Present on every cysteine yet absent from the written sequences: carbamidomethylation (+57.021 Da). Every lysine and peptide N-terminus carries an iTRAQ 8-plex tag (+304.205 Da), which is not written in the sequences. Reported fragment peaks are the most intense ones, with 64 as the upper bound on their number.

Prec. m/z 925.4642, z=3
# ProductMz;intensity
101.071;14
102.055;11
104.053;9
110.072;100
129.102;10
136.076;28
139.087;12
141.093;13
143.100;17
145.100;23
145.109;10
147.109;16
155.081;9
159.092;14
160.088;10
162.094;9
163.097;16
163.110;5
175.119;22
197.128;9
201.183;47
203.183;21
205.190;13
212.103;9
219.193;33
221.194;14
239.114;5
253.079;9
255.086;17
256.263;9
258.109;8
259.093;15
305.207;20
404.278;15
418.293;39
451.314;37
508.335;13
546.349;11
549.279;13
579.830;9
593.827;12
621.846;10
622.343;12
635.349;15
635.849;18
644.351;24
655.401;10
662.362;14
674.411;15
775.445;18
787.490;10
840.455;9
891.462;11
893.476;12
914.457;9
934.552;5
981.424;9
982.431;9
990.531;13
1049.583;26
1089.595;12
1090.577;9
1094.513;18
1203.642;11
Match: LQQLFN(deam)HTM(ox)FVLEQEEYQR (prob. 0.99)
Formula: C117[13C]7H188N31[15N]O38S
Mass error: +0.7 ppm
Intensity explained: 39%
Bonds covered: 11 of 18
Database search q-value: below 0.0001
Organism: Homo sapiens
Neutral mass: 2773.371 Da
What each peak is: 110.072 H immonium, 418.293 b1, 136.076 Y immonium, 1049.583 b6, 644.351 b8(2+), 175.119 y1, 1094.513 y8, 635.849 b8-17(2+), 635.349 b8-18(2+), 674.411 b3, 101.071 Q immonium, 593.827 b7(2+), 102.055 E immonium, 546.349 b2, 787.490 b4, 982.431 y7+i, 981.424 y7, 104.053 M immonium, 934.552 b5

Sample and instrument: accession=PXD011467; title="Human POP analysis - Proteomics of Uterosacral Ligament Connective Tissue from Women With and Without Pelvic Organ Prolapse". This sample is of Homo sapiens origin. Proteolytic enzyme: trypsin. Spectrometer: Q Exactive.